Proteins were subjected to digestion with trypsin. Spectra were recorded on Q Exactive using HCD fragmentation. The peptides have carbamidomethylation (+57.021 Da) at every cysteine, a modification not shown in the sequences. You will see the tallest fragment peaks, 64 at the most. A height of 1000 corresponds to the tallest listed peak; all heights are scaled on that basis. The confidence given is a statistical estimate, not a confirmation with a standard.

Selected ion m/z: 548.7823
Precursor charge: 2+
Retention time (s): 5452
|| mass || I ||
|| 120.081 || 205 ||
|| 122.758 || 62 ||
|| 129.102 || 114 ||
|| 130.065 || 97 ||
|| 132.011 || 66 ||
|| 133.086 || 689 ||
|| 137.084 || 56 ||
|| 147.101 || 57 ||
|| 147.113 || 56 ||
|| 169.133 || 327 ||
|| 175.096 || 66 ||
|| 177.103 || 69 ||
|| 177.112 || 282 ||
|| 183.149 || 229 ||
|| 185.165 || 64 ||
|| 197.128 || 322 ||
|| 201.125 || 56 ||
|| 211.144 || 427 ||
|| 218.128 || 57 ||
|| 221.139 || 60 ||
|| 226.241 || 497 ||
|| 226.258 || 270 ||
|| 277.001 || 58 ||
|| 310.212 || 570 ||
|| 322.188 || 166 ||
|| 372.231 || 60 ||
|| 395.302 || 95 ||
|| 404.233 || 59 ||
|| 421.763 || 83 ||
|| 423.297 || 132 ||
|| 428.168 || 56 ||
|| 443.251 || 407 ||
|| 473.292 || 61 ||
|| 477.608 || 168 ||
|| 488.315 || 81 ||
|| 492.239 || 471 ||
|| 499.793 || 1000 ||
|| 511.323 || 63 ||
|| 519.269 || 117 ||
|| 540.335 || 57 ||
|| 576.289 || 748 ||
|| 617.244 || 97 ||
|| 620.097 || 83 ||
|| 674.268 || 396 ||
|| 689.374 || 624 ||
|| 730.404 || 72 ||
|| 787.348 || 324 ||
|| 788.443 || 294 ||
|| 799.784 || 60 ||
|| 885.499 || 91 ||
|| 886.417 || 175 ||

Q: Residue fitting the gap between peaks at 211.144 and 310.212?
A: Measured gap 99.068 versus residue mass 99.068: a match to valine (V).

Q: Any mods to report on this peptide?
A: Yes. Reportable: phosphorylation on S8.

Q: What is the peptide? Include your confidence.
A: LPVIGGAS[Phospho]FR
Match confidence: 0.99
Not ruled out: none close

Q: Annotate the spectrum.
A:
120.081: Imm-F
169.133: internal-PV-CO
183.149: a2
197.128: internal-PV
211.144: b2
310.212: b3
322.188: y2
395.302: a4
423.297: b4
443.251: y9-H3PO4++
492.239: y9++
499.793: parent-H3PO4++
519.269: y5-H3PO4
576.289: y6-H3PO4
617.244: y5
674.268: y6
689.374: y7-H3PO4
787.348: y7
788.443: y8-H3PO4
885.499: y9-H3PO4
886.417: y8

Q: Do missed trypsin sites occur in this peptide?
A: None present.